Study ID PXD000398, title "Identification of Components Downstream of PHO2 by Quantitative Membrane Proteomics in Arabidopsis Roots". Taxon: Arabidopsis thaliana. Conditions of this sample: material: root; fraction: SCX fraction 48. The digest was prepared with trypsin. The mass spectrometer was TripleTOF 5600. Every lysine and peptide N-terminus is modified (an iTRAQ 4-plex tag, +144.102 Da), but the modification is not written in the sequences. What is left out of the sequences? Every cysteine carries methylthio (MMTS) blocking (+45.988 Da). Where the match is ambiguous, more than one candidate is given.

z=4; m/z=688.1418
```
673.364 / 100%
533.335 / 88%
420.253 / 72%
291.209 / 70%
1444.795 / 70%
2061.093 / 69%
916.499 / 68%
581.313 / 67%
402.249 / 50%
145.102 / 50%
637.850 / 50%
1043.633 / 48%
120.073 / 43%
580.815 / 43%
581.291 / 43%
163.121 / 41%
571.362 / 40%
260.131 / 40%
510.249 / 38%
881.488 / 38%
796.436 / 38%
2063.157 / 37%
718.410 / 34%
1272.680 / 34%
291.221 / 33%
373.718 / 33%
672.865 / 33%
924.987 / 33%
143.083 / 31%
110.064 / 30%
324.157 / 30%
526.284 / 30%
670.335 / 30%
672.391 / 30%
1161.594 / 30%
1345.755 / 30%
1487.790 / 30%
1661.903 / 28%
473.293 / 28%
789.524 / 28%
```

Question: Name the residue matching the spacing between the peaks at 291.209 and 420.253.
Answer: That is a gap of 129.044, so it matches glutamate (E) (residue mass 129.043).

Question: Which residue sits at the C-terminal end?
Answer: K = lysine.

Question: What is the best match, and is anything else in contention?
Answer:
#1 AKEEVNSDLAVFAADLVGVLEK (99%)

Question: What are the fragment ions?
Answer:
internal-AA 143.083
y1 291.209
b4++ 373.718
y2-H2O 402.249
y2 420.253
y3 533.335
b8++ 581.313
b9++ 637.850
b10++ 673.364
b12++ 796.436
b15++ 924.987
b8 1161.594
b11 1444.795
b17 2061.093

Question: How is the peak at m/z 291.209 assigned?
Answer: That's y1 at m/z 291.209, in other words the last residue (K), charge 1+.